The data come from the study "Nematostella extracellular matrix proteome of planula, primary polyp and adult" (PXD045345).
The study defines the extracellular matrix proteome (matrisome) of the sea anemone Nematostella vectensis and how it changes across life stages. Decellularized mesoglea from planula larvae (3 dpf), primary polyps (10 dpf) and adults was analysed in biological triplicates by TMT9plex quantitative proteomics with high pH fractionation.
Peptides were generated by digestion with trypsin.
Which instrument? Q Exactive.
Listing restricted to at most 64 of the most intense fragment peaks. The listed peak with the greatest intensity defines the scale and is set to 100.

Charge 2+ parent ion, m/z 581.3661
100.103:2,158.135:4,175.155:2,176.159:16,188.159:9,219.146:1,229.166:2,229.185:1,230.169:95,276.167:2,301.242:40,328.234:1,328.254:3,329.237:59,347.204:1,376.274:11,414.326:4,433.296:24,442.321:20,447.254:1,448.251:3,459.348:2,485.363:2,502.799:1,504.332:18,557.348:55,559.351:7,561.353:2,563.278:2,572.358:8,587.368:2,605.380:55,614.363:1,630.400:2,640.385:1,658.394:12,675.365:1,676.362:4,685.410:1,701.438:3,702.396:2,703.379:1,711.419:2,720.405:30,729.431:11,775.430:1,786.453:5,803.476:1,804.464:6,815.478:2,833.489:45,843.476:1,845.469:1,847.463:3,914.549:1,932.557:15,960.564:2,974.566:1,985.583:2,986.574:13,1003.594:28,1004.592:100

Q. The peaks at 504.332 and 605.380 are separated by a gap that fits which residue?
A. The difference is 101.048, which corresponds to threonine (T), residue mass 101.048.

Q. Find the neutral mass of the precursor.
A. 1160.718 Da [(m/z − 1.00728) × 2].

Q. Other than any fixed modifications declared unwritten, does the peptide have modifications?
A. Yes, the peptide is modified: a TMT 6/10/11-plex tag on the N-terminus and a TMT 6/10/11-plex tag on K7.

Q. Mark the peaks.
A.
  376.274 y1+ +K[+229.1629]
  433.296 y2+ +G
  504.332 y3+ +A
  605.380 y4+ +T
  720.405 y5+ +D
  833.489 y6+ +I
  329.237 b1+ +[+229.1629]-V
  442.321 b2+ +I
  557.348 b3+ +D
  658.394 b4+ +T
  729.431 b5+ +A
  786.453 b6+ +G
  587.368 y4-H2O+
  702.396 y5-H2O+
  703.379 y5-NH3+
  815.478 y6-H2O+
  640.385 b4-H2O+
  711.419 b5-H2O+
  301.242 a1+
  414.326 a2+
  630.400 a4+
  701.438 a5+
  572.358 precursor-H2O++
  230.169 whole tag

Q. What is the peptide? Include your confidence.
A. [+229.1629]-VIDTAGK[+229.1629]
Assignment confidence: high, 90%
Also possible: [+229.1629]-VLDTAGK[+229.1629] - very low, 5%

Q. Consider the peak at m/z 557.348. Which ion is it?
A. m/z 557.348, ion b3+, the first 3 residues (VID), charge 1+.

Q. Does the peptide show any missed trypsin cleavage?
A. There are none.

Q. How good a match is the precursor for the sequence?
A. The deviation from the calculated m/z of 581.3658 is +0.5 ppm.